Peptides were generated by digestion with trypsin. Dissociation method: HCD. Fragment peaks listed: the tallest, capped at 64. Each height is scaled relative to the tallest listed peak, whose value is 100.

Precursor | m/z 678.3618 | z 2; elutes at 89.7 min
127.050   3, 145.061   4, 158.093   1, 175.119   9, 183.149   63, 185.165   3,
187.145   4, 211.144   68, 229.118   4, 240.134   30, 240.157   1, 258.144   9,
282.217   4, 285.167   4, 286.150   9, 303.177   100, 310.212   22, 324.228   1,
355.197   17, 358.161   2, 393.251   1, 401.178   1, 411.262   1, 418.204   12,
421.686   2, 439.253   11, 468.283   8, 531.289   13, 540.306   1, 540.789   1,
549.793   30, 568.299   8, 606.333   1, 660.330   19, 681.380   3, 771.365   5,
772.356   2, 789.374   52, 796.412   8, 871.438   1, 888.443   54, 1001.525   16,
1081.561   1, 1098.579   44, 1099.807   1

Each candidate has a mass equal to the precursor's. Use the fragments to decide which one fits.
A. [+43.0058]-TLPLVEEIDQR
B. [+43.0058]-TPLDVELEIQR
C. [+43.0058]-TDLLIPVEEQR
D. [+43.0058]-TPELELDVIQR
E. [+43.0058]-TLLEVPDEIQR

A, that is, [+43.0058]-TLPLVEEIDQR. The counts of b and y ions that match are 15 for A, 6 for B, 5 for C, 4 for D and 8 for E.

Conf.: near certain, 99%
Assignments: 145.06 is b1 | 158.09 is y1-NH3 | 175.12 is y1 | 183.15 is LP-CO internal | 211.14 is LP internal | 229.12 is VE internal | 240.13 is b2-H2O | 258.14 is b2 | 285.17 is y2-H2O | 286.15 is y2-NH3 | 303.18 is y2 | 310.21 is PLV internal | 324.23 is LPL internal | 355.20 is b3 | 358.16 is VEE internal | 401.18 is y3-NH3 | 418.20 is y3 | 439.25 is PLVE internal | 468.28 is b4 | 531.29 is y4 | 540.79 is y9-H2O²⁺ | 549.79 is y9²⁺ | 568.30 is PLVEE internal | 606.33 is y10²⁺ | 660.33 is y5 | 681.38 is PLVEEI internal | 771.37 is y6-H2O | 789.37 is y6 | 888.44 is y7 | 1001.53 is y8 | 1081.56 is y9-NH3 | 1098.58 is y9